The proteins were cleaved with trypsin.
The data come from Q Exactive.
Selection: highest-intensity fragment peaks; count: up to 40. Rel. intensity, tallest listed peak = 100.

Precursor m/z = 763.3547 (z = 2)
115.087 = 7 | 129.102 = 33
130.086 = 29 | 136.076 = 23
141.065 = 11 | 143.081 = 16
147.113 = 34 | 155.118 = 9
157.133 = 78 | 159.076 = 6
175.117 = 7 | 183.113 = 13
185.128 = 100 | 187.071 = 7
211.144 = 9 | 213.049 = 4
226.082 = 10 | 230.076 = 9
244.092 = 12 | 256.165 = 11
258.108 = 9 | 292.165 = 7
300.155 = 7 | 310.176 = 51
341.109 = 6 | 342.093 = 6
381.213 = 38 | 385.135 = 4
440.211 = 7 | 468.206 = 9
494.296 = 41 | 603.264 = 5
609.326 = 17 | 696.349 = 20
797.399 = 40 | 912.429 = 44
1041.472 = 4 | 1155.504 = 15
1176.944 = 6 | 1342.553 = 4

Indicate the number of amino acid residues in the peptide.
14 residues in total.

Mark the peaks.
115.087 int. AA-CO | 129.102 y_1-H2O | 130.086 y_1-NH3 | 136.076 Imm-Y | 143.081 int. AA | 147.113 y_1 | 157.133 a_2 | 159.076 int. AD-CO | 185.128 b_2 | 187.071 int. AD | 226.082 int. NE-H2O | 230.076 int. DN | 244.092 int. NE | 256.165 b_3 | 258.108 int. AAD | 292.165 y_2-H2O | 300.155 int. DLA | 310.176 y_2 | 381.213 y_3 | 468.206 b_5-NH3 | 494.296 y_4 | 609.326 y_5 | 696.349 y_6 | 797.399 y_7 | 912.429 y_8 | 1041.472 y_9 | 1155.504 y_10

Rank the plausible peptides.
1) IAADNEDTSDLAYK	99%